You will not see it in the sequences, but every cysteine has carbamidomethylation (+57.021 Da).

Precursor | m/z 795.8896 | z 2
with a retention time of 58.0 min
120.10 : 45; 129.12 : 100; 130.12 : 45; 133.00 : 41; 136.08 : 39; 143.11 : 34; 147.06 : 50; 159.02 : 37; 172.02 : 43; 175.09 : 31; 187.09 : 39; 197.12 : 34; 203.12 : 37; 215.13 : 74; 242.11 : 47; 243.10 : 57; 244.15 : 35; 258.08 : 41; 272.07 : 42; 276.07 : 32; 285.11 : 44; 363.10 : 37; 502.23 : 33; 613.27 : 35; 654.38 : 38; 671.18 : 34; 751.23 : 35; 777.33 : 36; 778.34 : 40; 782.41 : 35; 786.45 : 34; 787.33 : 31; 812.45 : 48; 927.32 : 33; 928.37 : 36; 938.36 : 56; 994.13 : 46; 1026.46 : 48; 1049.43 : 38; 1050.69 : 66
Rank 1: ELLQEKDAVSDCLA (prob. 0.99)
Modified residues: only the fixed ones
Chemical formula: C66H111N17O26S
Error: +2.5 ppm
Intensity explained: 19%
Cleavages seen: 6 of 13
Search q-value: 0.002
Source protein: Malate dehydrogenase (A0A913XKD0)
Protein's organism: Exaiptasia diaphana
Neutral mass: 1589.765 Da
Order taken from the database: E1-L2, L3-E5, K6-A8, S10-D11, L13-A14
Interpreted peaks:
ion	m/z
y(2)	203.12
a(2)	215.13
b(2)	243.10
y(3)	363.10
b(5)	613.27
b(8)	927.32
b(9)	1026.46

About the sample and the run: The sample material stems from Exaiptasia diaphana. Conditions of this sample: material: host tissue fraction (symbionts removed). Protease used: trypsin. Acquisition details: instrument Orbitrap Fusion Lumos, fragmentation HCD. Fragments were measured at unit resolution, so match them within 0.5 m/z.